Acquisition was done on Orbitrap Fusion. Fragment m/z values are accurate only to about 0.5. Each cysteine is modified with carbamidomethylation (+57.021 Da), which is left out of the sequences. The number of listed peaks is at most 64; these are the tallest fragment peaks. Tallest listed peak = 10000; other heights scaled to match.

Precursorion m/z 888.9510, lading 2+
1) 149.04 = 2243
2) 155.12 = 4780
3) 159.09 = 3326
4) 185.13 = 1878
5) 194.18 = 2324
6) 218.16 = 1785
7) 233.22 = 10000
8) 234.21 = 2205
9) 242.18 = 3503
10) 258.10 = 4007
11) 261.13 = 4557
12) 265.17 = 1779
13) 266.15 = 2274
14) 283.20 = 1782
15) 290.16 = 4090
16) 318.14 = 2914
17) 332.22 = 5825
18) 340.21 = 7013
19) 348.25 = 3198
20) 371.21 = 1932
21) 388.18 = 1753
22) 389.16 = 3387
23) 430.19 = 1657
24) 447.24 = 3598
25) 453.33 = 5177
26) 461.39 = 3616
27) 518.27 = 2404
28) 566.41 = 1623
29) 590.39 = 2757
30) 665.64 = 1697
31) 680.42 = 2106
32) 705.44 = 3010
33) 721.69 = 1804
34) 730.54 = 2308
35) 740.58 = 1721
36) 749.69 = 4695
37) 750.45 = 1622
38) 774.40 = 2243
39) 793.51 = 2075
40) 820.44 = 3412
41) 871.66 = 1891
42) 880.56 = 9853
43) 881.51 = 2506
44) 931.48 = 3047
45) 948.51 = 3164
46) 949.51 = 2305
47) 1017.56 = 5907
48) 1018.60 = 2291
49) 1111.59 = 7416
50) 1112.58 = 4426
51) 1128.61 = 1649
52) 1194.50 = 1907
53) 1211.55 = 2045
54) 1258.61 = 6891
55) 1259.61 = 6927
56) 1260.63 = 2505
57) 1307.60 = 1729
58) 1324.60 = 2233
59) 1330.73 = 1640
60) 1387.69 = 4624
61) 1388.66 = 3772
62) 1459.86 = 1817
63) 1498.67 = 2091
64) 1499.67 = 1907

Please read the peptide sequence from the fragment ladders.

Given a precursor m/z of 888.9510 and a charge of 2+, the neutral mass equals 1775.887 Da.

The y series is read from the C-terminus and starts from water plus a proton (19.018):
y(n) 155.12: +136.10 = a gap that this step does not resolve
y(n) 283.20: +128.08 = K/Q
y(n) 340.21: +57.01 = G
y(n) 453.33: +113.12 = L/I
y(n) 566.41: +113.08 = L/I
y(n) 680.42: +114.01 = N
y(n) 793.51: +113.09 = L/I
y(n) 880.56: +87.05 = S
y(n) 1017.56: +137.00 = H
y(n) 1259.61: +242.05 = a gap consistent with E + L/I, or K/Q + N
y(n) 1330.73: +71.12 = A
y(n) 1459.86: +129.13 = E
Beyond the last y ion, up to the whole peptide (MH+): 317.03 = a gap consistent with M + W

b ladder as read from the N-terminus, with a proton (1.007) as the base:
b2 318.14: +317.13 = a gap consistent with M + W
b3 447.24: +129.10 = E
b4 518.27: +71.03 = A
b(n) 1211.55: +693.28 = a gap that this step does not resolve
b(n) 1324.60: +113.05 = L/I

Result: [gap 317.13]EA[gap 242.05]HSLNLLG(K/Q)[gap 136.10], incomplete where a mass is shown. Leu and Ile weigh the same, so both are written L.

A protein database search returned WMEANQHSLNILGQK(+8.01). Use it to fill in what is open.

317.13 Da is WM, whose residues add up to 317.120.
242.05 Da is NQ, whose residues add up to 242.102.
136.10 Da is K(+8.01), whose residues add up to 136.109.
Its calculated mass is 1775.887 Da, and the precursor gives 1775.887.

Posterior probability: 0.99
Labelled peaks:
155.12  y1
283.20  y2
340.21  y3
453.33  y4
566.41  y5
680.42  y6
793.51  y7
880.56  y8
1017.56  y9
1259.61  y11
1330.73  y12
1459.86  y13
730.54  y13^2
318.14  b2
447.24  b3
518.27  b4
1211.55  b10
1324.60  b11
265.17  y2-H2O
266.15  y2-NH3
1128.61  y10-NH3
430.19  b3-NH3
1194.50  b10-NH3
1307.60  b11-NH3
290.16  a2
881.51  y8 iso1
1018.60  y9 iso1
1260.63  y11 iso1